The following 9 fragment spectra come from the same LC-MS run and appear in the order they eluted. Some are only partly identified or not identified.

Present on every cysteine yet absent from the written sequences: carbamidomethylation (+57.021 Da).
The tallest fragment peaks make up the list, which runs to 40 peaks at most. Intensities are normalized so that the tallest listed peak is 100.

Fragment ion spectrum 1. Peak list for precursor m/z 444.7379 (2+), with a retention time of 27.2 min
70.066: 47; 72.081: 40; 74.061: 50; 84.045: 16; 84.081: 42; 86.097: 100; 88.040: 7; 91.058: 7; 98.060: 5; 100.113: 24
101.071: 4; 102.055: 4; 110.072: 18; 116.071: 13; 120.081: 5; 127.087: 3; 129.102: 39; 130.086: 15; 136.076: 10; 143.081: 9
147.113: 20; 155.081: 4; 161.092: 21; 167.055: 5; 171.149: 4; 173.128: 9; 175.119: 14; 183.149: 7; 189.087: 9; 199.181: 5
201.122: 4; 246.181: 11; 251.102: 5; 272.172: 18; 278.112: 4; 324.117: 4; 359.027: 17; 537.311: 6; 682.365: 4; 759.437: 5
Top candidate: not identified
Observed mass: 887.461 Da

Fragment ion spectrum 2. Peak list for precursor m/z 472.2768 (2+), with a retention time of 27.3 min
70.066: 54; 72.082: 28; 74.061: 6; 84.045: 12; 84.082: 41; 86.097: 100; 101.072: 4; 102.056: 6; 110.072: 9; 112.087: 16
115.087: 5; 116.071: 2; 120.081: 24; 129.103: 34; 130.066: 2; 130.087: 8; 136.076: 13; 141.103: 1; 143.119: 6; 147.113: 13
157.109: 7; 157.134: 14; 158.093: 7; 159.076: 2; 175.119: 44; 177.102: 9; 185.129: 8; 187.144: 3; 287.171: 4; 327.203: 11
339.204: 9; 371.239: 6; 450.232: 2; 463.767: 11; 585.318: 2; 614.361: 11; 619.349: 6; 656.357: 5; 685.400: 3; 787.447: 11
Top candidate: unassigned
Observed mass: 942.539 Da

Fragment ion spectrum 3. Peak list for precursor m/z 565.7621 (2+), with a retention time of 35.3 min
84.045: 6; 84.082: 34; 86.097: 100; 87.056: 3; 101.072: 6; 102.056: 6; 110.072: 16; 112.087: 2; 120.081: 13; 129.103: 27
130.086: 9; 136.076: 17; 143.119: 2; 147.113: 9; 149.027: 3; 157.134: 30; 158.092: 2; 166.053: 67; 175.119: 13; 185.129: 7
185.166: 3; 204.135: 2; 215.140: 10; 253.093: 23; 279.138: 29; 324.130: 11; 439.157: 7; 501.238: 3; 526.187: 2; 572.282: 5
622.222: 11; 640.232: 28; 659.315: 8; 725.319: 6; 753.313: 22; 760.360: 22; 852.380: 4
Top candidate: not identified
Observed mass: 1129.510 Da

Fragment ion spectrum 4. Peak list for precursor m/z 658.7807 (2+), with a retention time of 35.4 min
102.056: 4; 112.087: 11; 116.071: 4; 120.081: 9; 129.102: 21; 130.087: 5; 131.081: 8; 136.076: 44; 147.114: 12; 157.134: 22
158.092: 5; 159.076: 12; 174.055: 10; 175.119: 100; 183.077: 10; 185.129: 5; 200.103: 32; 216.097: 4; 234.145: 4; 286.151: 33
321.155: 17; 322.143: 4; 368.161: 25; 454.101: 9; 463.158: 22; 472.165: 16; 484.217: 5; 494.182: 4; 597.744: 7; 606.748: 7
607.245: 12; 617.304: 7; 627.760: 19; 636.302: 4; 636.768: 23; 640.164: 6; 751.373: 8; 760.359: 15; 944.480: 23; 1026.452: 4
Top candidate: not identified
Observed mass: 1315.547 Da

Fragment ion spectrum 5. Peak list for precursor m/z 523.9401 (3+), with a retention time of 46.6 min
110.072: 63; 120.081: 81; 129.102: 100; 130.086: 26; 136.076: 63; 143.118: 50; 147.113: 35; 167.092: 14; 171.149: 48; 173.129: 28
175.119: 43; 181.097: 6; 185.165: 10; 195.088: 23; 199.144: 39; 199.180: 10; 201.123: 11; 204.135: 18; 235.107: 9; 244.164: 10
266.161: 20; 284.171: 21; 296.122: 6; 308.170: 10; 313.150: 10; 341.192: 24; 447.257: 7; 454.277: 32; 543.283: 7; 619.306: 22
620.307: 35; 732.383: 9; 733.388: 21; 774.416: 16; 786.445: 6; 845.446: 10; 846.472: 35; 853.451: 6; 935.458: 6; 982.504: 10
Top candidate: unidentified
Observed mass: 1568.798 Da

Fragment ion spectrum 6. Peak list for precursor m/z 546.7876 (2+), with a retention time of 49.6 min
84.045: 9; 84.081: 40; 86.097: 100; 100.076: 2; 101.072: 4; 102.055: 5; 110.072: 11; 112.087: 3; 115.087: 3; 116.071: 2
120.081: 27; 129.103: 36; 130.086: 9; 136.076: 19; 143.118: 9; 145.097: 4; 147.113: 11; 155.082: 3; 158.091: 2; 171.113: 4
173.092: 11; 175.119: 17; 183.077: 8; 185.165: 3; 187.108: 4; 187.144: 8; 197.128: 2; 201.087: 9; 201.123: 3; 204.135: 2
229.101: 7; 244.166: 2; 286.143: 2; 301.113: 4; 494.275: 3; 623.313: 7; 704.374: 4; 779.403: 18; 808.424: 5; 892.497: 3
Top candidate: unassigned
Observed mass: 1091.561 Da

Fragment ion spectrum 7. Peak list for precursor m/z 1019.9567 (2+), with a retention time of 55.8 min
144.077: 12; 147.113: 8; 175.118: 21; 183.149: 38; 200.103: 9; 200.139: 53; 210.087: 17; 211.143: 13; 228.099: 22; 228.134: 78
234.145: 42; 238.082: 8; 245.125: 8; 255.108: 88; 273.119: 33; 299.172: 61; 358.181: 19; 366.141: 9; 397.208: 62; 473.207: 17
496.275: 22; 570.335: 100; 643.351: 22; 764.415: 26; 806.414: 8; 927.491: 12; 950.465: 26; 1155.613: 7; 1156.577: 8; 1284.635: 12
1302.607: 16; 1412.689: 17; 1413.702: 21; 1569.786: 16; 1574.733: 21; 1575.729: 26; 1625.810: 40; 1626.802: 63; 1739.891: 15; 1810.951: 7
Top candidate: no confident match
Observed mass: 2037.899 Da

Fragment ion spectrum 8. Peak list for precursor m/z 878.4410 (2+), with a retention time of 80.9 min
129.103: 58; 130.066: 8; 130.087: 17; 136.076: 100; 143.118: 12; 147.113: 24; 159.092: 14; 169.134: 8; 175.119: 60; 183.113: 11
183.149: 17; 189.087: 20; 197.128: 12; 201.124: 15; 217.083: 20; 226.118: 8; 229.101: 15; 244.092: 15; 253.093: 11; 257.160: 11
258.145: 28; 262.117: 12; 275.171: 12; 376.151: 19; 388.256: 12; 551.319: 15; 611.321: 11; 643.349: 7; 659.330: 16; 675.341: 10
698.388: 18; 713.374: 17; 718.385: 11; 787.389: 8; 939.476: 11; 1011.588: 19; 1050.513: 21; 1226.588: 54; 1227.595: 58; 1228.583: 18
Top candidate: SENEDGISILFYLQK
P(correct): 99%
Formula: C79H122N18O27
Mass error: -3.0 ppm
Backbone bonds with an ion: 7 of 14
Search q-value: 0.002
Observed mass: 1754.867 Da
Matched peaks:
* 136.076 = immonium Y
* 129.103 = y1-H2O
* 258.145 = y2-NH3
* 147.113 = y1
* 217.083 = b2
* 189.087 = a2
* 1011.588 = y8
* 698.388 = y5
* 130.087 = y1-NH3
* 551.319 = y4
* 275.171 = y2
* 388.256 = y3
* 257.160 = y2-H2O

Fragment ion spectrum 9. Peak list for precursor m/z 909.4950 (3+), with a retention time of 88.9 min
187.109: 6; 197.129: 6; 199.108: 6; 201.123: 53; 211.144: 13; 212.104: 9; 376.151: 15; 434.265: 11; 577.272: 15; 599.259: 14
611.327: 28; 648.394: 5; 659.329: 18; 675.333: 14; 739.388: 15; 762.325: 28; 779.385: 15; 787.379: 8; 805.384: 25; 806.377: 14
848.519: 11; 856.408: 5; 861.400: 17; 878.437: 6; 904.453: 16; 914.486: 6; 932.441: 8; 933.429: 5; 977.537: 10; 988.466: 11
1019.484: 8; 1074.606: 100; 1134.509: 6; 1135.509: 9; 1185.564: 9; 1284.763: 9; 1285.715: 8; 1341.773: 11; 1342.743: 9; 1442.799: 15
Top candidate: SLVSLDLSNNQLTGPIPESLTLSSLK
P(correct): 90%
Formula: C119H204N30O42
Mass error: -4.3 ppm
Backbone bonds with an ion: 9 of 25
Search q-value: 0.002
Observed mass: 2725.463 Da
Matched peaks:
* 1074.606 = y10
* 201.123 = b2
* 1442.799 = y14
* 1341.773 = y13
* 848.519 = y8
* 434.265 = y4
* 977.537 = y9
* 1284.763 = y12
* 648.394 = y6

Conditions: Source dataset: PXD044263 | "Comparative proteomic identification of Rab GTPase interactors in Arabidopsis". The sample was obtained from Arabidopsis thaliana. The sample: strain: Col-0; material: roots; treatment: naphthyl acetic acid; dose: 5 µM; time: 3 days after treatment (17 days growth); medium: 0.3x Murashige and Skoog, 1% sucrose, liquid; extract: anti-GFP co-immunoprecipitation of crosslinked microsomes. Proteins were subjected to digestion with trypsin. Spectra were acquired on Q Exactive.